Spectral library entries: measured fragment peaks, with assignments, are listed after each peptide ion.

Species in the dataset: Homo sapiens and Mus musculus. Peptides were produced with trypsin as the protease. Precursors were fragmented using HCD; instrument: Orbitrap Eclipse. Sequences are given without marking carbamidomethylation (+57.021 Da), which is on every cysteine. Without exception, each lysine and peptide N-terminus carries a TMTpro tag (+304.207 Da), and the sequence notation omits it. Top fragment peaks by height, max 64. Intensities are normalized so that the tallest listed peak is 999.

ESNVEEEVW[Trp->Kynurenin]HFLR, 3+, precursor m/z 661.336
120.0807|56[F immonium] 146.0600|114 158.0924|37[y1-NH3] 174.0549|72 175.1190|237[y1] 181.4709|38
181.4764|404 181.4826|54 201.1235|41[internal VE-CO] 229.1185|36[internal VE] 230.1703|48 233.1649|34
233.1802|35 241.0820|100[internal EE-H2O] 257.1396|47[internal HF-CO] 259.0926|90[internal EE] 265.1085|66 285.1347|87[internal HF]
286.6689|43[y4++] 288.2032|74[y2] 305.2145|95[intact tag] 328.1406|57[internal W[Trp->Kynurenin]H] 406.2622|107[a1] 418.2453|36[y3-NH3]
425.2620|52 427.2091|41[internal VW[Trp->Kynurenin]H] 433.2733|70 434.2572|304[b1] 435.2713|161[y3] 451.3202|112
452.2826|35 503.2787|109[b2-H2O] 521.2889|224[b2] 532.3416|49 548.3363|43 553.3308|83
555.3059|101[y4-NH3] 565.4078|38 572.3306|320[y4] 590.3471|37 607.3370|155[a3] 617.3211|71[b3-H2O]
633.3886|60 635.3320|999[b3] 666.4146|74 669.3953|40 706.4054|127[a4] 734.4001|281[b4]
745.3773|162[y5-NH3] 762.4040|242[y5] 861.4716|158[y6] 863.4421|181[b5] 913.4175|51 927.4999|37
928.5010|37 990.5141|136[y7] 992.4843|102[b6] 1101.5460|38[y8-H2O] 1119.5564|180[y8] 1121.5289|71[b7]
1230.5856|37[y9-H2O] 1231.5880|51[y9-H2O isotope] 1248.5969|121[y9] 1249.6008|132[y9 isotope]
P(correct): 90%